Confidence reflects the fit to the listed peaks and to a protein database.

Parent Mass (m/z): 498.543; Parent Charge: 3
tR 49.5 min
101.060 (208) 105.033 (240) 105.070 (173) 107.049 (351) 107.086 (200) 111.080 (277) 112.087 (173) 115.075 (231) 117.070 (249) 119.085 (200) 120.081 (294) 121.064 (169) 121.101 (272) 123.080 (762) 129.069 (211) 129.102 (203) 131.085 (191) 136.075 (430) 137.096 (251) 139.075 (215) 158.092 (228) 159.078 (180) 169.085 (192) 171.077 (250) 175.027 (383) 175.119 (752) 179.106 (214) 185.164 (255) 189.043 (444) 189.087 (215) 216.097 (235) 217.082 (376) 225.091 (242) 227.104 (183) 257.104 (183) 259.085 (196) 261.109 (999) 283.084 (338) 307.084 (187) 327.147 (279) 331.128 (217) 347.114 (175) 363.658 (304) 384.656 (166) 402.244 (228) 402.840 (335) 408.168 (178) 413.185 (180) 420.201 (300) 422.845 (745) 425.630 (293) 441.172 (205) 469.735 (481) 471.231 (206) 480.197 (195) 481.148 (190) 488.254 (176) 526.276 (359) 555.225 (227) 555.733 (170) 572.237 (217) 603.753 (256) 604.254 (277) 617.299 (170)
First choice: TDAPDLPEENQAR plus a calcium ion in place of two protons (+37.947 Da), site not determined
Assignment confidence: 90%
Measured neutral mass: 1492.607 Da
Assigned peaks:
101.060 (208)(unassigned) 105.033 (240)(unassigned) 105.070 (173)(unassigned) 107.049 (351)(unassigned) 107.086 (200)(unassigned) 111.080 (277)(unassigned) 112.087 (173)(imm. R-NH3) 115.075 (231)(unassigned) 117.070 (249)(unassigned) 119.085 (200)(unassigned) 120.081 (294)(unassigned) 121.064 (169)(unassigned) 121.101 (272)(unassigned) 123.080 (762)(unassigned) 129.069 (211)(unassigned) 129.102 (203)(unassigned) 131.085 (191)(unassigned) 136.075 (430)(unassigned) 137.096 (251)(unassigned) 139.075 (215)(unassigned) 158.092 (228)(y1-NH3) 159.078 (180)(unassigned) 169.085 (192)(unassigned) 171.077 (250)(unassigned) 175.027 (383)(unassigned) 175.119 (752)(y1) 179.106 (214)(unassigned) 185.164 (255)(unassigned) 189.043 (444)(unassigned) 189.087 (215)(a2) 216.097 (235)(unassigned) 217.082 (376)(b2) 225.091 (242)(unassigned) 227.104 (183)(unassigned) 257.104 (183)(unassigned) 259.085 (196)(unassigned) 261.109 (999)(unassigned) 283.084 (338)(unassigned) 307.084 (187)(unassigned) 327.147 (279)(unassigned) 331.128 (217)(unassigned) 347.114 (175)(unassigned) 363.658 (304)(unassigned) 384.656 (166)(unassigned) 402.244 (228)(unassigned) 402.840 (335)(y10+++) 408.168 (178)(unassigned) 413.185 (180)(unassigned) 420.201 (300)(unassigned) 422.845 (745)(unassigned) 425.630 (293)(unassigned) 441.172 (205)(y7++) 469.735 (481)(unassigned) 471.231 (206)(y4-NH3) 480.197 (195)(unassigned) 481.148 (190)(unassigned) 488.254 (176)(y4) 526.276 (359)(unassigned) 555.225 (227)(y9++) 555.733 (170)(unassigned) 572.237 (217)(unassigned) 603.753 (256)(y10++) 604.254 (277)(y10++ iso1) 617.299 (170)(y5)

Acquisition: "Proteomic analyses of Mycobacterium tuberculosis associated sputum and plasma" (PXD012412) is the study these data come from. The study covers Mycobacterium tuberculosis and Homo sapiens. Sample conditions: material: blood plasma; extract: FASP tryptic digest. Digest: trypsin. The measurements used Q Exactive as the mass spectrometer and HCD for fragmentation.